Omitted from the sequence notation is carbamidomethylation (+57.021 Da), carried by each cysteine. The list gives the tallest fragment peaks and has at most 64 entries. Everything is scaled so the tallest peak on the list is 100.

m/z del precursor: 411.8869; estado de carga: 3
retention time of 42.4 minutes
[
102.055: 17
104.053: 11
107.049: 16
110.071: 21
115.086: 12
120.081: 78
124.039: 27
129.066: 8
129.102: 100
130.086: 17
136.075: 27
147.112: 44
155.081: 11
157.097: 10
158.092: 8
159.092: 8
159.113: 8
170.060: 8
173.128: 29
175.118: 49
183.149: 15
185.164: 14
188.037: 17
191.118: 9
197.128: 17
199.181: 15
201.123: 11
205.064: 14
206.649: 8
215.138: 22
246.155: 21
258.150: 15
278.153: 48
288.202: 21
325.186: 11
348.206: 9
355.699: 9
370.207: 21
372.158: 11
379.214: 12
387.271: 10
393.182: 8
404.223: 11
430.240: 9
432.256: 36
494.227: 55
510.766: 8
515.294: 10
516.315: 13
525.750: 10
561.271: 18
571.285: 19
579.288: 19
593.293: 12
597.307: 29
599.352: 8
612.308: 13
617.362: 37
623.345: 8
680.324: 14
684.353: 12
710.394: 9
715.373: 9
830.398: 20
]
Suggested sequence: TKPINSVTDMK
Certainty: secure
Lower-ranked matches: none
Modifications: none; Chemical formula: C52H92N14O18S; Bond coverage: 6 of 10; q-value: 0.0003; Order not shown by the fragments: T1-N5
Assignments:
[
102.055: 17 = n/a
104.053: 11 = immonium M
107.049: 16 = n/a
110.071: 21 = n/a
115.086: 12 = n/a
120.081: 78 = n/a
124.039: 27 = n/a
129.066: 8 = n/a
129.102: 100 = y1-H2O
130.086: 17 = y1-NH3
136.075: 27 = n/a
147.112: 44 = y1
155.081: 11 = n/a
157.097: 10 = n/a
158.092: 8 = n/a
159.092: 8 = n/a
159.113: 8 = n/a
170.060: 8 = n/a
173.128: 29 = n/a
175.118: 49 = n/a
183.149: 15 = n/a
185.164: 14 = n/a
188.037: 17 = n/a
191.118: 9 = n/a
197.128: 17 = n/a
199.181: 15 = n/a
201.123: 11 = n/a
205.064: 14 = n/a
206.649: 8 = n/a
215.138: 22 = n/a
246.155: 21 = n/a
258.150: 15 = n/a
278.153: 48 = y2
288.202: 21 = n/a
325.186: 11 = n/a
348.206: 9 = n/a
355.699: 9 = n/a
370.207: 21 = n/a
372.158: 11 = n/a
379.214: 12 = n/a
387.271: 10 = n/a
393.182: 8 = y3
404.223: 11 = n/a
430.240: 9 = n/a
432.256: 36 = n/a
494.227: 55 = y4
510.766: 8 = n/a
515.294: 10 = n/a
516.315: 13 = n/a
525.750: 10 = n/a
561.271: 18 = n/a
571.285: 19 = n/a
579.288: 19 = n/a
593.293: 12 = y5
597.307: 29 = n/a
599.352: 8 = n/a
612.308: 13 = n/a
617.362: 37 = n/a
623.345: 8 = b6-H2O
680.324: 14 = y6
684.353: 12 = n/a
710.394: 9 = n/a
715.373: 9 = n/a
830.398: 20 = n/a
]

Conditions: Peptides were produced with trypsin as the protease. Measured on Orbitrap Exploris 480 (HCD).